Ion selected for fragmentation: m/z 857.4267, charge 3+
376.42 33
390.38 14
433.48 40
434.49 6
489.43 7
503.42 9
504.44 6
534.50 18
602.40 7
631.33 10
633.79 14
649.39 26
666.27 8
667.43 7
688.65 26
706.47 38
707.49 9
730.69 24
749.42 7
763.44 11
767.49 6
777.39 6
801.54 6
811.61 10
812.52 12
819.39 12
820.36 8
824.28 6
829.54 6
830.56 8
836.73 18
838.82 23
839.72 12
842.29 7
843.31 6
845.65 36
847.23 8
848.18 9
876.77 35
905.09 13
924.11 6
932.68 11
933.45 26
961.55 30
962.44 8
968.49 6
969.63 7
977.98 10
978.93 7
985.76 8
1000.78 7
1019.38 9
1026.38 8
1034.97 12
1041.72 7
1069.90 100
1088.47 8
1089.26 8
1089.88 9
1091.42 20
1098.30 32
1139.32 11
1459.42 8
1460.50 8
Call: FQNYLTM(+15.99)DGFLLYELGDTGK(+229.16)
Probability correct: 99%
Molecular formula: C115[13C]4H177N24[15N]O36S
Precursor mass error: -1.2 ppm
Taxon: Mus musculus
Measured neutral mass: 2569.258 Da
Order taken from the database: F1-N3, Y4-L5, M7-L12, Y13-E14
Peak annotations:
- 376.42: y1
- 390.38: b3
- 433.48: y2
- 434.49: y2 isotope
- 534.50: y3
- 649.39: y4 or b5-NH3
- 666.27: b5
- 688.65: y5-H2O
- 706.47: y5
- 707.49: y5 isotope
- 730.69: b12(2+)
- 749.42: b6-H2O
- 767.49: b6
- 801.54: y6-H2O
- 819.39: y6
- 876.77: b14(2+)
- 924.11: b15-H2O(2+)
- 961.55: b16(2+)
- 1000.78: y16-H2O(2+)
- 1019.38: b17(2+)
- 1069.90: b18(2+)
- 1089.26: b19-H2O(2+)
- 1091.42: y17(2+)
- 1098.30: b19(2+)
- 1139.32: y18-H2O(2+)

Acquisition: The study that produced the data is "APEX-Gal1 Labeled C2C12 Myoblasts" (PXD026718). The sample was prepared from Mus musculus. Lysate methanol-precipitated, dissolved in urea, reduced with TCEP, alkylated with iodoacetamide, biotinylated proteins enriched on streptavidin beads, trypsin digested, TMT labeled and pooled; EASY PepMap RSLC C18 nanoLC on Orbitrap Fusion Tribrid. The sample: strain: C2C12; material: myoblast cells; treatment: APEX-galectin-1 proximity labeling; extract: streptavidin enrichment of biotinylated proteins. Digestion: trypsin. Acquisition details: instrument Orbitrap Fusion, fragmentation CID. The fragment scans are low resolution (about ±0.5 m/z).